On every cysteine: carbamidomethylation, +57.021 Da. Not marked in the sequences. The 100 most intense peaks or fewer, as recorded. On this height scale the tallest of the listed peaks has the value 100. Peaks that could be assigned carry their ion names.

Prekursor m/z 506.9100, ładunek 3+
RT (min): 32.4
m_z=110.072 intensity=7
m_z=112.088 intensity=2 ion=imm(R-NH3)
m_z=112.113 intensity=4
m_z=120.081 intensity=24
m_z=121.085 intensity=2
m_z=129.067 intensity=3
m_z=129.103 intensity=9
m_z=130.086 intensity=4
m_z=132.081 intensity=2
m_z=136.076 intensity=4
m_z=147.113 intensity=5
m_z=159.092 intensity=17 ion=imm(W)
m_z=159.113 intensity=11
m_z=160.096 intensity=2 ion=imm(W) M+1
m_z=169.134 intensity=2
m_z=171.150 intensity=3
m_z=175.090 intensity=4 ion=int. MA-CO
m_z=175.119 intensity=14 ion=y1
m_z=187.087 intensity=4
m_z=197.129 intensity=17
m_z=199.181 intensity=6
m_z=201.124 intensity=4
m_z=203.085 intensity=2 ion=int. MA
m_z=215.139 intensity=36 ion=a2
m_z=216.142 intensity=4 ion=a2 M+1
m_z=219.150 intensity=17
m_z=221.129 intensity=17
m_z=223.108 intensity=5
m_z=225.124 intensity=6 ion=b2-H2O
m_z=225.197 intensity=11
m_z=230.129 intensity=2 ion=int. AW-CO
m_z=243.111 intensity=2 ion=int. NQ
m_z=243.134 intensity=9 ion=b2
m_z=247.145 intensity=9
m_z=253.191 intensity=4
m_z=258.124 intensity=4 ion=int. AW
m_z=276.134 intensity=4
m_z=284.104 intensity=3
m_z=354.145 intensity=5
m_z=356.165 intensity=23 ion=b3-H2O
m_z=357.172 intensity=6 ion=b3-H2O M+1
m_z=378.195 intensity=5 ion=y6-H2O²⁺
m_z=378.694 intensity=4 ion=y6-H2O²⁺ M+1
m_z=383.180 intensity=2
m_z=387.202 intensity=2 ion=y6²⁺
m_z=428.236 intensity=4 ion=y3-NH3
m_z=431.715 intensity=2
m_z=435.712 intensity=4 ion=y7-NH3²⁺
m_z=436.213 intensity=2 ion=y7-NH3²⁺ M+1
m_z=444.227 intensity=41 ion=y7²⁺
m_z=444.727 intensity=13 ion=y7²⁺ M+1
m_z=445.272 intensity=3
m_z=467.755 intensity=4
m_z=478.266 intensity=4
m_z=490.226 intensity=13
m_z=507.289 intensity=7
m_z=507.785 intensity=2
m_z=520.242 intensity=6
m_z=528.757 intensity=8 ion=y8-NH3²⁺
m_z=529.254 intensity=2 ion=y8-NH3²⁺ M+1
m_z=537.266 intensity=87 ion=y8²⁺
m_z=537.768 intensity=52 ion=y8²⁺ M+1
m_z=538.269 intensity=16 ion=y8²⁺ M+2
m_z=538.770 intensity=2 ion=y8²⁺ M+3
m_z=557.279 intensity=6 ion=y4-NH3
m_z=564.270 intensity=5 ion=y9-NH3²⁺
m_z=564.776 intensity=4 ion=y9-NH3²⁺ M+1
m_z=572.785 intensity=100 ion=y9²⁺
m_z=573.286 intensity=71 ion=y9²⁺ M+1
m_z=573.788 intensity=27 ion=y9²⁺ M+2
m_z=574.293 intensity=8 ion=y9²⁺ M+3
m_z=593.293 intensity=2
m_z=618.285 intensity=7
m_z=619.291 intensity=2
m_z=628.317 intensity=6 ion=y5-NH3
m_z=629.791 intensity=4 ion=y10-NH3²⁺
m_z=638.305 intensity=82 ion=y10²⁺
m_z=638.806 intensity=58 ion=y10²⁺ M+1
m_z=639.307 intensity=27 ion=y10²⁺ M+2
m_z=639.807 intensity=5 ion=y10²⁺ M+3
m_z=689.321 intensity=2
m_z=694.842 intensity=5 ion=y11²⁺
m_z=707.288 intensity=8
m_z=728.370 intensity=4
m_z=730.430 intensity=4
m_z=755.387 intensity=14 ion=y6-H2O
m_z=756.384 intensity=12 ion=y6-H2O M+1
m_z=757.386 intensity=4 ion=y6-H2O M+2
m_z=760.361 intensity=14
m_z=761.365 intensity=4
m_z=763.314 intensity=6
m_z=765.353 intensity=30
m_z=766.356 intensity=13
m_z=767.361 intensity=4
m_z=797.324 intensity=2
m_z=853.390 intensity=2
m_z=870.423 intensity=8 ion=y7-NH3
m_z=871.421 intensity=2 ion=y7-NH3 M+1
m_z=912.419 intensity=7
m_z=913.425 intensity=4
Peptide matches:
1) ELMAWNQAENRR with an M+1 precursor - 0.90
Elemental formula: C63H100N22O20S
Backbone bonds with an ion: 7 of 11
From protein: Small ribosomal subunit protein mS26 (MRPS26, Q9BYN8)
Organism: Homo sapiens
Residues the ladder does not order: Q7-R11
Probable co-eluting peptide: VFFQAEDR (2+, m/z 506.25): b2 247.145, y4 490.226, y5 618.285, y6 765.353, y7 912.419

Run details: Species: Homo sapiens. Digestion protease: trypsin. These are HCD spectra.